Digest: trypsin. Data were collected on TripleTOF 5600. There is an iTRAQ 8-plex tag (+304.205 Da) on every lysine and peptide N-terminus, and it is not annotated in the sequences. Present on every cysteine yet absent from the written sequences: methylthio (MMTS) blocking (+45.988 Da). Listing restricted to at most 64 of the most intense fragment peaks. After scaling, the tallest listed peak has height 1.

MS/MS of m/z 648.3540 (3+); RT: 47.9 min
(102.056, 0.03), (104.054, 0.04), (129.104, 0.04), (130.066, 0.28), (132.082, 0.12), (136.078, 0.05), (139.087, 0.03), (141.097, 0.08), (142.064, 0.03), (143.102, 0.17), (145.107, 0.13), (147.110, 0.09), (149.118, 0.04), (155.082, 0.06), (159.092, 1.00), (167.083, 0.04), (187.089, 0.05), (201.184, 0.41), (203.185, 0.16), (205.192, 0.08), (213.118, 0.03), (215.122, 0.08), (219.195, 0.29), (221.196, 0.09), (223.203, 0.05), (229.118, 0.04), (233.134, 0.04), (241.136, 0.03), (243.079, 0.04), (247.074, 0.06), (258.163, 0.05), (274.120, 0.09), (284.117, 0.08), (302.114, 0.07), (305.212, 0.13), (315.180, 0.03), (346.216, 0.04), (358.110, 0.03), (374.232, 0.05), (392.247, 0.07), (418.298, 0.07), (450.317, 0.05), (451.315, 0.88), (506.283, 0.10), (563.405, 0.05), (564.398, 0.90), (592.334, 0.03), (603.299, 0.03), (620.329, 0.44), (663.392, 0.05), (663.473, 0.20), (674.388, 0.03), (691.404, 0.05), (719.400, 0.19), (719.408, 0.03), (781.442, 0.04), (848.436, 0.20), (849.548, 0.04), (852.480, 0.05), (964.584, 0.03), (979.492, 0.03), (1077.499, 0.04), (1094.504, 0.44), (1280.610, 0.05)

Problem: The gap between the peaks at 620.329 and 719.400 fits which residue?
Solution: With a residue mass of 99.068, valine (V) matches the gap of 99.071.

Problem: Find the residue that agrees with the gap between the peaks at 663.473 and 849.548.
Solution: Here the gap is 186.075, a match for tryptophan (W) with its residue mass of 186.079.

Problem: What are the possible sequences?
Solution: SNNVEMDWVLK (firm)

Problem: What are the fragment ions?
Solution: 102.056 is Imm-E, 104.054 is Imm-M, 159.092 is Imm-W, 229.118 is int(VE), 247.074 is int(MD), 274.120 is int(DW-CO), 302.114 is int(DW), 305.212 is cleaved tag, 392.247 is b(1), 451.315 is y(1), 506.283 is b(2), 564.398 is y(2), 592.334 is a(3), 603.299 is b(3)-NH3, 620.329 is b(3), 663.473 is y(3), 691.404 is a(4), 719.400 is b(4), 848.436 is b(5), 849.548 is y(4), 964.584 is y(5), 979.492 is b(6), 1077.499 is b(7)-NH3, 1094.504 is b(7), 1280.610 is b(8)

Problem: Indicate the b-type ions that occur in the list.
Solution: b1, b2, b3, b4, b5, b6, b7 and b8.